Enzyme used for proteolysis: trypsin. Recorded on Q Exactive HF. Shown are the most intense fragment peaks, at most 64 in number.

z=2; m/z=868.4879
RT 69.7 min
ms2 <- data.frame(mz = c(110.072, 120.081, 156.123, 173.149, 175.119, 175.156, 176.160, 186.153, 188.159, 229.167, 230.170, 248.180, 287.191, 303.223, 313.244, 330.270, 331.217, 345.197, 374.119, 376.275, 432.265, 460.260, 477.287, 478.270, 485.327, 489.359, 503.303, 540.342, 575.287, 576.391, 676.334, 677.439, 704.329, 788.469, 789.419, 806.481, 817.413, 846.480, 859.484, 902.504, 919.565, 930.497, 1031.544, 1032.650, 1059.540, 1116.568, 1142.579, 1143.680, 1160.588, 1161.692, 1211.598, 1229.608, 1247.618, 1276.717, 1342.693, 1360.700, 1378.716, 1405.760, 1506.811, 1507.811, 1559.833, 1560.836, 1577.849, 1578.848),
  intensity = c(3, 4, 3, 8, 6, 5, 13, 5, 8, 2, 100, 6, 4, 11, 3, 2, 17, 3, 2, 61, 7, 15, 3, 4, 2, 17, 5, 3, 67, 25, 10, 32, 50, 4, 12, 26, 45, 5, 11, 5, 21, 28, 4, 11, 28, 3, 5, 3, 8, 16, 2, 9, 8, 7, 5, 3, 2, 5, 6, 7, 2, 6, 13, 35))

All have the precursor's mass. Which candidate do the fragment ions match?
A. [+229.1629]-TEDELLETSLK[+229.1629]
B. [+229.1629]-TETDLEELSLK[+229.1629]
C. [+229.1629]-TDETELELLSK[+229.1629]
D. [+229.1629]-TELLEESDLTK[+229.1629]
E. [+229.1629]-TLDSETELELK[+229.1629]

A, [+229.1629]-TEDELLETSLK[+229.1629].

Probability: 0.99
Fragment assignments:
y1 376.28
y2 489.36
y3 576.39
y4 677.44
y5 806.48
y6 919.57
y7 1032.65
y8 1161.69
y9 1276.72
y10 1405.76
b1 331.22
b2 460.26
b3 575.29
b4 704.33
b5 817.41
b6 930.50
b7 1059.54
b8 1160.59
b9 1247.62
b10 1360.70
y5-H2O 788.47
y8-H2O 1143.68
b8-H2O 1142.58
b9-H2O 1229.61
b10-H2O 1342.69
a1 303.22
a2 432.27
a4 676.33
a5 789.42
a6 902.50
a7 1031.54
p-H2O^2 859.48
internal-EDE 374.12
intact tag 230.17